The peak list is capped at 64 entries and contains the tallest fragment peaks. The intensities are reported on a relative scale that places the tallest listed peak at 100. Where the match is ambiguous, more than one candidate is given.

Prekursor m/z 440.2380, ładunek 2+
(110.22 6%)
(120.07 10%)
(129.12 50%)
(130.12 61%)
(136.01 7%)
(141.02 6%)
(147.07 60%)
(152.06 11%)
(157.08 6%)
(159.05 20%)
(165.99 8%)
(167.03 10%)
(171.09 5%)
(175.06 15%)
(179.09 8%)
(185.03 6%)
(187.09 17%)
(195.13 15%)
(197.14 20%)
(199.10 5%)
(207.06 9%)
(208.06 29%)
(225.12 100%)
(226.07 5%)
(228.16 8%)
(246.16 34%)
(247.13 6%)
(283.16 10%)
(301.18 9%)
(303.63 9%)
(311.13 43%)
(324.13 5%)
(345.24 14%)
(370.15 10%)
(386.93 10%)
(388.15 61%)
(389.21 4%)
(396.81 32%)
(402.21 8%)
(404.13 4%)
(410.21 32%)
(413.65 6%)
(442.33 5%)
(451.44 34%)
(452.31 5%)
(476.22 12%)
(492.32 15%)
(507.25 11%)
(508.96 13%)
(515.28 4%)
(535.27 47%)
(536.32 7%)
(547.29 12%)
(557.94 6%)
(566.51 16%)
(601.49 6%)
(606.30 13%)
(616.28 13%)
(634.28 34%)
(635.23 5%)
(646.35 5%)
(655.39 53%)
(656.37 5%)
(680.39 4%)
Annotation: 147.07 -> y1, 246.16 -> y2, 345.24 -> y3, 492.32 -> y4, 655.39 -> y5, 396.81 -> y6 2+, 225.12 -> b2, 388.15 -> b3, 535.27 -> b4, 634.28 -> b5, 129.12 -> y1-H2O, 130.12 -> y1-NH3, 228.16 -> y2-H2O, 207.06 -> b2-H2O, 370.15 -> b3-H2O, 616.28 -> b5-H2O, 197.14 -> a2, 507.25 -> a4, 606.30 -> a5, 120.07 -> imm. F, 136.01 -> imm. Y, 389.21 -> b3 iso1, 536.32 -> b4 iso1, 635.23 -> b5 iso1, 656.37 -> y5 iso1
Sequence: SHYFVVK
Assignment confidence: 0.99
Modified residues: none; Monoisotopic mass: 878.4650 Da; Precursor error: -4.1 ppm; Neutral mass: 878.461 Da; Order not shown by the fragments: none

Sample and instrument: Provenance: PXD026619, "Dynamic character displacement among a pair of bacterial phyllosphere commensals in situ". Organisms in this study: Rhizobium sp. Leaf68 and Sphingomonas sp. Leaf257. enzyme=trypsin. Instrument used: Orbitrap Fusion. Fragmentation used: HCD. Expect fragment mass errors of up to 0.5 m/z.